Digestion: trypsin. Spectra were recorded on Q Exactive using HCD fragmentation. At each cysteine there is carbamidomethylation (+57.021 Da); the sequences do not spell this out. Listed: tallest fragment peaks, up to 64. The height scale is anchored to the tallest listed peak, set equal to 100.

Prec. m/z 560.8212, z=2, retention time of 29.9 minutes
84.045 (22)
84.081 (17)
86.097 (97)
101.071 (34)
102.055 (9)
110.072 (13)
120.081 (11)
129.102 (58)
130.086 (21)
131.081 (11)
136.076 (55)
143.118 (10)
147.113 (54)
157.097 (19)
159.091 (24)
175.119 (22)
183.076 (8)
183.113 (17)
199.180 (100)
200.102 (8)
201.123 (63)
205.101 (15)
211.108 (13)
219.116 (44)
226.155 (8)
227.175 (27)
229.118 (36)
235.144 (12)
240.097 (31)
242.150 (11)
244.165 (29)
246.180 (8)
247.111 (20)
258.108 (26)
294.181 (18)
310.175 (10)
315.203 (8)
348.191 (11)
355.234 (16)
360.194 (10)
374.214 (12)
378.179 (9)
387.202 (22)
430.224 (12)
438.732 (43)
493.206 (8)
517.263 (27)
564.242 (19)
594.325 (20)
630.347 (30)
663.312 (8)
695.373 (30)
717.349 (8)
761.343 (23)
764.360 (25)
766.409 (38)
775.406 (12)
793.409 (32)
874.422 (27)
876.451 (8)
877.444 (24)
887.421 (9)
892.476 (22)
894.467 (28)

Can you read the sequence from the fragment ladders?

Neutral precursor mass: 1119.628 Da, from m/z 560.8212 at charge 2+.

y series, C-terminal residue first, counted from water plus a proton (19.018):
y1 147.113: +128.095 = K
y2 294.181: +147.068 = F
y 594.325: +300.144 = an open gap
y 695.373: +101.048 = T
y 766.409: +71.036 = A
y 894.467: +128.058 = Q
Last y ion to whole peptide (MH+): 226.17 = a mass that would fit L/I + L/I

b-ion series, N-terminus onward, starting at 1.007 (a proton):
b2 227.175: +226.168 = a mass that would fit L/I + L/I
b3 355.234: +128.059 = Q

Partial sequence: [gap 226.168]QAT[gap 300.144]FK.

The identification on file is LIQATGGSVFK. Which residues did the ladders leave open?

The gap of 226.168 is LI, calculated 226.168.
The gap of 300.144 is GGSV, calculated 300.143.
Calculated mass 1119.629 Da; observed 1119.628 Da.

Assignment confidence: 99%
Matched peaks: 199.180 a(2) | 86.097 Imm-L/I | 129.102 y(1)-H2O | 147.113 y(1) | 438.732 y(9)-H2O 2+ | 766.409 y(8) | 101.071 Imm-Q | 695.373 y(7) | 894.467 y(9) | 227.175 b(2) | 877.444 y(9)-NH3 | 84.045 Imm-Q-NH3 | 130.086 y(1)-NH3 | 594.325 y(6) | 294.181 y(2) | 84.081 Imm-K-NH3 | 355.234 b(3) | 120.081 Imm-F | 348.191 y(7) 2+ | 876.451 y(9)-H2O